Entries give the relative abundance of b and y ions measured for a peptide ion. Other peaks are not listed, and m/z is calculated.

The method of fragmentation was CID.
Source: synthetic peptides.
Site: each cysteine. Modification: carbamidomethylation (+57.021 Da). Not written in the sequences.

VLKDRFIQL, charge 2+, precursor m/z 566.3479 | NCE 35
• [213.16,10%] b2
• [260.16,11%] y2
• [341.25,2%] b3
• [373.24,2%] y3
• [396.22,1%] y6^2
• [436.77,4%] b7^2
• [456.28,14%] b4
• [460.27,100%] y7^2
• [500.80,85%] b8^2
• [516.81,31%] y8^2
• [520.31,1%] y4
• [612.38,5%] b5
• [676.41,19%] y5
• [759.45,6%] b6
• [791.44,36%] y6
• [872.54,58%] b7
• [919.54,38%] y7
• [1000.59,3%] b8
• [1032.62,1%] y8

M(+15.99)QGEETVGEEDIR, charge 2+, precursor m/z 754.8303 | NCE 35
• [276.10,7%] b2
• [288.20,21%] y2
• [333.12,3%] b3
• [403.23,5%] y3
• [409.21,1%] y7^2
• [462.17,8%] b4
• [524.25,1%] y9^2
• [532.27,16%] y4
• [591.21,11%] b5
• [617.28,1%] y11^2
• [661.32,9%] y5
• [681.31,2%] y12^2
• [692.26,8%] b6
• [718.34,100%] y6
• [791.32,15%] b7
• [817.41,25%] y7
• [848.35,3%] b8
• [918.45,30%] y8
• [977.39,6%] b9
• [1047.50,25%] y9
• [1106.43,3%] b10
• [1176.54,7%] y10
• [1221.46,16%] b11
• [1233.56,32%] y11
• [1334.54,18%] b12
• [1361.62,1%] y12

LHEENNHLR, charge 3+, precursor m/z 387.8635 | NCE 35
• [175.12,8%] y1
• [190.60,1%] b3^2
• [213.13,8%] y3^2
• [251.15,71%] b2
• [255.12,1%] b4^2
• [270.16,5%] y4^2
• [288.20,19%] y2
• [312.14,1%] b5^2
• [327.18,11%] y5^2
• [369.16,5%] b6^2
• [380.19,8%] b3
• [391.70,1%] y6^2
• [425.26,15%] y3
• [437.69,12%] b7^2
• [456.22,100%] y7^2
• [494.24,4%] b8^2
• [509.24,3%] b4
• [524.75,33%] y8^2
• [539.30,3%] y4
• [623.28,3%] b5
• [653.35,3%] y5
• [737.32,3%] b6
• [782.39,1%] y6
• [874.38,1%] b7

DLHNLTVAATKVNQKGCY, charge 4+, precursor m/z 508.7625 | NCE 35
• [182.08,5%] y1
• [229.12,1%] b2
• [264.12,1%] y4^2
• [297.16,1%] b5^2
• [328.15,15%] y5^2
• [332.84,1%] y8^3
• [342.11,1%] y2
• [347.68,12%] b6^2
• [366.18,2%] b3
• [366.52,1%] y9^3
• [385.17,1%] y6^2
• [390.20,1%] y10^3
• [397.21,11%] b7^2
• [399.13,1%] y3
• [413.88,29%] y11^3
• [421.91,1%] b12^3
• [432.73,18%] b8^2
• [446.90,34%] y12^3
• [459.92,1%] b13^3
• [468.25,5%] b9^2
• [480.22,3%] b4
• [480.58,4%] y13^3
• [498.75,4%] y8^2
• [502.61,2%] b14^3
• [518.28,1%] y14^3
• [527.23,1%] y4
• [549.27,13%] y9^2
• [556.29,1%] y15^3
• [564.31,1%] b16^3
• [584.79,36%] y10^2
• [593.30,3%] b5
• [601.98,4%] y16^3
• [617.66,10%] b17^3
• [620.31,100%] y11^2
• [632.36,2%] b12^2
• [655.29,2%] y5
• [669.85,48%] y12^2
• [689.38,1%] b13^2
• [694.35,13%] b6
• [720.37,1%] y13^2
• [753.41,1%] b14^2
• [769.33,1%] y6
• [793.42,7%] b7
• [817.45,1%] b15^2
• [864.46,1%] b8
• [868.40,1%] y7
• [902.46,1%] y16^2
• [935.49,1%] b9
• [1097.54,1%] y9

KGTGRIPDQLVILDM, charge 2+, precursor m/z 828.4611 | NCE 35
• [265.09,2%] y2
• [287.17,1%] b3
• [344.19,1%] b4
• [355.72,1%] b7^2
• [378.17,1%] y3
• [413.23,1%] b8^2
• [477.26,2%] b9^2
• [491.25,2%] y4
• [500.29,3%] b5
• [533.80,7%] b10^2
• [583.34,27%] b11^2
• [590.32,11%] y5
• [613.38,10%] b6
• [639.88,56%] b12^2
• [656.87,1%] y11^2
• [685.38,1%] y12^2
• [696.42,49%] b13^2
• [703.41,1%] y6
• [710.43,1%] b7
• [735.90,2%] y13^2
• [753.94,100%] b14^2
• [764.41,3%] y14^2
• [825.46,1%] b8
• [831.46,1%] y7
• [946.49,1%] y8
• [953.52,5%] b9
• [1043.54,5%] y9
• [1066.60,7%] b10
• [1156.63,1%] y10
• [1165.67,18%] b11
• [1278.75,5%] b12
• [1312.73,1%] y11
• [1369.75,1%] y12
• [1391.84,1%] b13
• [1470.80,1%] y13
• [1527.82,2%] y14

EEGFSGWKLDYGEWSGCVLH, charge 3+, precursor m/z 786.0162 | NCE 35
• [259.09,2%] b2
• [269.16,3%] y2
• [293.14,1%] y5^2
• [316.11,2%] b3
• [368.23,5%] y3
• [429.70,22%] y7^2
• [461.21,1%] b8^2
• [463.18,3%] b4
• [494.22,3%] y8^2
• [522.73,3%] y9^2
• [528.26,12%] y4
• [550.21,3%] b5
• [575.26,3%] b10^2
• [585.28,73%] y5
• [604.26,13%] y10^2
• [607.24,4%] b6
• [656.80,6%] b11^2
• [661.78,5%] y11^2
• [672.31,100%] y6
• [685.31,7%] b12^2
• [718.32,9%] y12^2
• [782.37,1%] y13^2
• [793.32,5%] b7
• [858.39,68%] y7
• [875.41,8%] y14^2
• [886.38,28%] b15^2
• [903.92,20%] y15^2
• [914.89,2%] b16^2
• [921.41,6%] b8
• [987.44,12%] y8
• [994.91,3%] b17^2
• [1020.97,4%] y17^2
• [1034.49,4%] b9
• [1044.44,25%] b18^2
• [1044.46,25%] y9
• [1100.99,4%] b19^2
• [1114.00,3%] y19^2
• [1149.52,5%] b10
• [1207.52,4%] y10
• [1312.58,3%] b11
• [1322.55,3%] y11
• [1369.61,3%] b12
• [1435.63,1%] y12
• [1498.65,5%] b13
• [1563.73,1%] y13
• [1684.73,1%] b14

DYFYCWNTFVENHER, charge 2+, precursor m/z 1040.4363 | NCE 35
• [304.16,3%] y2
• [426.17,17%] b3
• [441.22,12%] y3
• [465.73,1%] y7^2
• [516.25,1%] y8^2
• [555.26,40%] y4
• [573.27,1%] y9^2
• [589.23,11%] b4
• [666.31,10%] y10^2
• [684.31,73%] y5
• [746.33,27%] y11^2
• [749.26,10%] b5
• [783.37,56%] y6
• [827.86,68%] y12^2
• [888.86,1%] b13^2
• [901.39,61%] y13^2
• [930.44,59%] y7
• [935.34,13%] b6
• [953.38,1%] b14^2
• [982.92,79%] y14^2
• [1031.49,100%] y8
• [1049.38,2%] b7
• [1145.53,74%] y9
• [1150.43,12%] b8
• [1297.50,10%] b9
• [1331.61,66%] y10
• [1396.57,8%] b10
• [1491.64,47%] y11
• [1525.61,4%] b11
• [1639.65,1%] b12
• [1654.71,12%] y12
• [1776.71,6%] b13
• [1801.78,1%] y13
• [1905.75,8%] b14